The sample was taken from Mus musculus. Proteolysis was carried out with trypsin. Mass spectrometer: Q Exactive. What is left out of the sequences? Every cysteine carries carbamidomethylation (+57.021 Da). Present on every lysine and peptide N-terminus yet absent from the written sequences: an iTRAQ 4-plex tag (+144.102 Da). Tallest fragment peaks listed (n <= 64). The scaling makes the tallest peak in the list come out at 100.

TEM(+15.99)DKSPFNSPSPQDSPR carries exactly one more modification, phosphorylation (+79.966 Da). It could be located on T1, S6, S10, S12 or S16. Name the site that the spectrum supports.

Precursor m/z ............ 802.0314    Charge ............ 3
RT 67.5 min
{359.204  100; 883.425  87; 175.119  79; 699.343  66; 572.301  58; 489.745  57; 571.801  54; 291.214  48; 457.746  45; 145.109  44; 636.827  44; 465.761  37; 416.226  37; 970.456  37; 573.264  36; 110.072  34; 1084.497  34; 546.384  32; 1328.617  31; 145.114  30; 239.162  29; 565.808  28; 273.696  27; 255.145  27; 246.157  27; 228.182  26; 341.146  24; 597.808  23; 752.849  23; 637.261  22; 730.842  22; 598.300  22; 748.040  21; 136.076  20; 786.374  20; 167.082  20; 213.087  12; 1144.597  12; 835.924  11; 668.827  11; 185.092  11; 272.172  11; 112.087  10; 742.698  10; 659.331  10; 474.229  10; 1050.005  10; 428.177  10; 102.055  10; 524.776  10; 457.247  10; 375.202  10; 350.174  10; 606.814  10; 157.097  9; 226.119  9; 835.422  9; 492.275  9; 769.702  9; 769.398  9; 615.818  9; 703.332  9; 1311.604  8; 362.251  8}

The modification sits at S6, so the peptide is TEM(+15.99)DKS(+79.97)PFNSPSPQDSPR. Supporting ion data: y(9) at 970.456, y(10) at 1084.497 and y(12) at 1328.617. Fit: S6, not S10. Judged by b(1) at 246.157, b(2) at 375.202 and b(4) at 637.261, the fit is to S6 and not to T1. Ion(s) y(8) at 883.425, y(9) at 970.456 and y(10) at 1084.497: match for S6, no match for S12.

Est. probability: 0.99
Ion assignments:
102.055 imm. E
112.087 imm. R-NH3
145.109 cleaved tag
175.119 y(1)
246.157 b(1)
255.145 y(2)-NH3
272.172 y(2)
341.146 int PQD
350.174 y(6)++
359.204 y(3)
375.202 b(2)
428.177 int SPQD
474.229 y(4)
489.745 b(6)-H3PO4++
573.264 b(4)-CH4SO
637.261 b(4)
668.827 b(9)-H3PO4++
699.343 y(6)
786.374 y(7)
835.422 y(14)-H3PO4++
835.924 y(14)-H3PO4++ isotope
883.425 y(8)
970.456 y(9)
1084.497 y(10)
1311.604 y(12)-NH3
1328.617 y(12)